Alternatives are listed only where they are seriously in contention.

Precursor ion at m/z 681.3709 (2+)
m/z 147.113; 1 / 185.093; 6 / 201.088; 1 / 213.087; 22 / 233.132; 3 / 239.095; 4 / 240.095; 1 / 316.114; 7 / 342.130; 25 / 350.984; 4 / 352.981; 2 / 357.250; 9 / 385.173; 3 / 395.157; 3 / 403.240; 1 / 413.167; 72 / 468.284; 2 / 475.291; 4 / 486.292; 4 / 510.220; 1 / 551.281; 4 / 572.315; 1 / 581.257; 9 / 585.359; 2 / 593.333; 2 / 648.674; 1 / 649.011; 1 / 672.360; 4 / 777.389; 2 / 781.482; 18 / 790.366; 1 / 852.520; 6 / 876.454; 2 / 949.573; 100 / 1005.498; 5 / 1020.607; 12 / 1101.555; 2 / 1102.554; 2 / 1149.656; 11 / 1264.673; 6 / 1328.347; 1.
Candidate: PDEAPAPVVEPLK (secure)
Modifications: none | Calculated monoisotopic mass: 1360.7238 Da | Precursor error: +2.5 ppm | Explained intensity: 92% | Bond coverage: 11 of 12
Matched peaks: y9 (949.57) | b4 (413.17) | b3 (342.13) | b2 (213.09) | y7 (781.48) | y10 (1020.61) | y11 (1149.66) | y3 (357.25) | b6 (581.26) | DEA internal (316.11) | a2 (185.09) | y12 (1264.67) | y8 (852.52) | b10 (1005.50) | y9^2 (475.29) | precursor-H2O^2 (672.36) | y4 (486.29) | b4-H2O (395.16) | a4 (385.17) | b11 (1102.55) | y4-H2O (468.28) | y5 (585.36) | PAPVVE internal (593.33) | b9 (876.45) | b5 (510.22) | y1 (147.11) | EA internal (201.09)

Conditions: Taxonomy: Homo sapiens. Fragmentation technique: HCD.